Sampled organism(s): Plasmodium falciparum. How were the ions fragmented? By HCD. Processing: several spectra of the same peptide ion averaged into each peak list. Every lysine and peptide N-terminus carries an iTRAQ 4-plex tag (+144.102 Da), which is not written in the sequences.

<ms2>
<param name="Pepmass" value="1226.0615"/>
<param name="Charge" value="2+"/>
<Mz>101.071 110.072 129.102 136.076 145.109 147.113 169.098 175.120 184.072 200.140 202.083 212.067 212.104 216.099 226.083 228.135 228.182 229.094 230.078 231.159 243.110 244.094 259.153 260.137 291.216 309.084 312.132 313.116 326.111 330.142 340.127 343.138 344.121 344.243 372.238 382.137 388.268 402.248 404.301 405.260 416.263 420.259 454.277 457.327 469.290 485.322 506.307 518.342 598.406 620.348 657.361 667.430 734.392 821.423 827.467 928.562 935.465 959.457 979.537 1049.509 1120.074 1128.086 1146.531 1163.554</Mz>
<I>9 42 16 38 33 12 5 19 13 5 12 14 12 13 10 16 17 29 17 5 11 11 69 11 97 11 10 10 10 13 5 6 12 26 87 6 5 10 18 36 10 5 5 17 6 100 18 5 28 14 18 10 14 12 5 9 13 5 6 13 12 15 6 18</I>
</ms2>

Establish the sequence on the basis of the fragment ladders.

Precursor neutral mass is 2450.108 Da (m/z 1226.0615, charge state 2+).

Starting from water plus a proton (19.018), the y series reads from the C-terminus:
y1 291.216: +272.198 = K(+144.10)
y2 405.260: +114.044 = N
y3 506.307: +101.047 = T
y4 620.348: +114.041 = N
y5 734.392: +114.044 = N
y6 821.423: +87.031 = S
y7 935.465: +114.042 = N
y8 1049.509: +114.044 = N
y9 1163.554: +114.045 = N
Subtracting the last y ion from MH+: 1287.56 = a stretch of undetermined residues

Reading the b ions from the N-terminus, with a proton (1.007) as the start:
b1 259.153: +258.146 = N with the terminal +144.10
b2 372.238: +113.085 = L/I
b3 485.322: +113.084 = L/I
b4 598.406: +113.084 = L/I

b 598.406 plus y 1163.554 differs from the neutral mass plus two protons by 690.16 = a stretch of undetermined residues

From these steps alone: NLLL{690.16}NNNSNNTNK. L = Leu or Ile.

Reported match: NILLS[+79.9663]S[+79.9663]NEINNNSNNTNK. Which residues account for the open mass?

690.16: S[+79.9663]S[+79.9663]NEI, 690.166 by calculation
The peptide's calculated mass is 2450.108 Da.

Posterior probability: 0.99
Fragment annotation: 291.22: y1 +K; 405.26: y2 +N; 506.31: y3 +T; 620.35: y4 +N; 734.39: y5 +N; 821.42: y6 +S; 935.47: y7 +N; 1049.51: y8 +N; 1163.55: y9 +N; 259.15: b1 +N; 372.24: b2 +I; 485.32: b3 +L; 598.41: b4 +L; 1146.53: y9-NH3; 667.43: b5-H3PO4; 231.16: a1; 344.24: a2; 457.33: a3; 184.07: int NS-H2O; 200.14: int IN-CO; 202.08: int NS; 216.10: int NT; 226.08: int NE-H2O; 228.14: int IN; 229.09: int NN; 244.09: int NE; 312.13: int NNT-H2O; 330.14: int NNT; 343.14: int NNN; 145.11: intact tag